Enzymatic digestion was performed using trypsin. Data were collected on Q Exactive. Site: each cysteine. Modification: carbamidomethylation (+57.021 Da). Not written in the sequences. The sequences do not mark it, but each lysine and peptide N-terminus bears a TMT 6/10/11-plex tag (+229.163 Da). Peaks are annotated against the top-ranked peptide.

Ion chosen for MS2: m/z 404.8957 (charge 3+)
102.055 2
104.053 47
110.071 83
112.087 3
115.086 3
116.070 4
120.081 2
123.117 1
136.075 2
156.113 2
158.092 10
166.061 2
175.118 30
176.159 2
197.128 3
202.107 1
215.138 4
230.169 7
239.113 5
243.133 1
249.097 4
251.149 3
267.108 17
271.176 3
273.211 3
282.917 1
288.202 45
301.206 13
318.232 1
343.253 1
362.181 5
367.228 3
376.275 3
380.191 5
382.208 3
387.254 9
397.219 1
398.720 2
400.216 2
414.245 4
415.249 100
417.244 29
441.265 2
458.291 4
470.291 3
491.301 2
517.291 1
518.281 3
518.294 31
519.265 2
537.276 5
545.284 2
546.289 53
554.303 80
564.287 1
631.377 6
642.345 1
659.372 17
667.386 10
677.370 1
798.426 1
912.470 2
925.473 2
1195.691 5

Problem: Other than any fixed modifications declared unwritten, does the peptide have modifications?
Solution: The answer is no.

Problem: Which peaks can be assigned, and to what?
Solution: immonium E (102.06) | immonium M (104.05) | immonium H (110.07) | immonium R-NH3 (112.09) | y1-NH3 (158.09) | y1 (175.12) | EI-CO internal (215.14) | tag ion (230.17) | HE-CO internal (239.11) | EI internal (243.13) | HE-H2O internal (249.10) | LH internal (251.15) | HE internal (267.11) | y2-NH3 (271.18) | a1 (273.21) | y2 (288.20) | b1 (301.21) | LHE-H2O internal (362.18) | LHE internal (380.19) | a2 (387.25) | b5^2 (398.72) | y3-NH3 (400.22) | b2 (415.25) | y3 (417.24) | a3 (518.29) | y4-NH3 (537.28) | b3 (546.29) | y4 (554.30) | a4 (631.38) | b4-NH3 (642.35) | b4 (659.37) | y5 (667.39) | y6 (798.43) | y7 (912.47) | b6 (925.47)

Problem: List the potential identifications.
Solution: {"ANMLHEIR": 0.99}

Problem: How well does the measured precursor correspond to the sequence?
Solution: We calculate m/z 404.8955, so the error is +0.4 ppm.